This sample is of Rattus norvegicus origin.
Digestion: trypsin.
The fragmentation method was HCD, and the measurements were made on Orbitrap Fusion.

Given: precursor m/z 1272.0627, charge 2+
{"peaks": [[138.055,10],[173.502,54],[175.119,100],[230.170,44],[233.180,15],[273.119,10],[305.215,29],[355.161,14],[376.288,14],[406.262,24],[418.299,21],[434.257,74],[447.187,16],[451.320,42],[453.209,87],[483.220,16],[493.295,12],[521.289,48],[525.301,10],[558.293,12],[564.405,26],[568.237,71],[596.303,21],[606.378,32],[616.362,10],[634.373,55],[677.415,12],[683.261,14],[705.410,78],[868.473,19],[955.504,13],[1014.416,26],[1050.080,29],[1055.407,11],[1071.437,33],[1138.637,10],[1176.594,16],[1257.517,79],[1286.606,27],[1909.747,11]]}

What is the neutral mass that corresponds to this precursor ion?
Result 2542.111 Da; calc: (m/z − 1.00728) × 2.

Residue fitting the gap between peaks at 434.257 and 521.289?
The interval measures 87.032 and matches serine (S), residue mass 87.032.

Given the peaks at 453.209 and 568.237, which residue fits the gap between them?
The peaks are 115.028 apart, matching aspartate (D) with residue mass 115.027.

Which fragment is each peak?
y1 175.119
y2-17 273.119
whole tag 305.215
a1 406.262
b1 434.257
internal PSFD 447.187
y3 453.209
a2 493.295
b2 521.289
y4 568.237
a3 606.378
b3-18 616.362
b3 634.373
a4 677.415
y5 683.261
b4 705.410
b5 868.473
b6 955.504
y8 1014.416
y9 1071.437
y10 1257.517
b9 1286.606
y16 1909.747

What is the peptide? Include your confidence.
[TMTpro]-ESLAYSESDWGPSFDDYDR
How sure: high, 99%

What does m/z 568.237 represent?
m/z 568.237 is y4: the last 4 residues (DYDR), charge 1+.

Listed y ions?
y1, y3, y4, y5, y8, y9, y10 and y16.

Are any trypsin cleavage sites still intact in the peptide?
No.